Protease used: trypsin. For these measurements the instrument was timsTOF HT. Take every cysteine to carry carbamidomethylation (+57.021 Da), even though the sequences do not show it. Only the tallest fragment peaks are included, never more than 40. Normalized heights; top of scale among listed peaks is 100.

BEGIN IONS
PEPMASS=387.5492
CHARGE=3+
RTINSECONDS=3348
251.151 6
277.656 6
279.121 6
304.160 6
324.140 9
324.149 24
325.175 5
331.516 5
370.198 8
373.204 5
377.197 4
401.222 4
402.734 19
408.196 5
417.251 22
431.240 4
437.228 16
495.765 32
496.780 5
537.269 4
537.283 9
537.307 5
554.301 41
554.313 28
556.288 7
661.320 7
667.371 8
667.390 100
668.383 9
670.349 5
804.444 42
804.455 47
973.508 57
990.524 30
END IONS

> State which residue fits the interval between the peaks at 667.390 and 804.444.
The gap equals 137.054 and corresponds to histidine (H), which has a residue mass of 137.059.

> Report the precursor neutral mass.
1159.626 Da, from (m/z − 1.00728) × 3.

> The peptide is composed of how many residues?
Peptide length = 9 residues.

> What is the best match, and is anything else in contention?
{"GLWHLHLER": "99%"}

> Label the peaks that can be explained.
  251.151 internal HL
  277.656 y4++
  304.160 y2
  402.734 y6++
  417.251 y3
  437.228 internal LWH
  495.765 y7++
  537.283 y4-NH3
  554.301 y4
  667.390 y5
  804.444 y6
  973.508 y7-NH3
  990.524 y7

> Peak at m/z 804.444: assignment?
m/z 804.444, ion y6, the last 6 residues (HLHLER), charge 1+.

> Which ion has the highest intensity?
Peak m/z 667.390 -> y5: the last 5 residues (LHLER), charge 1+.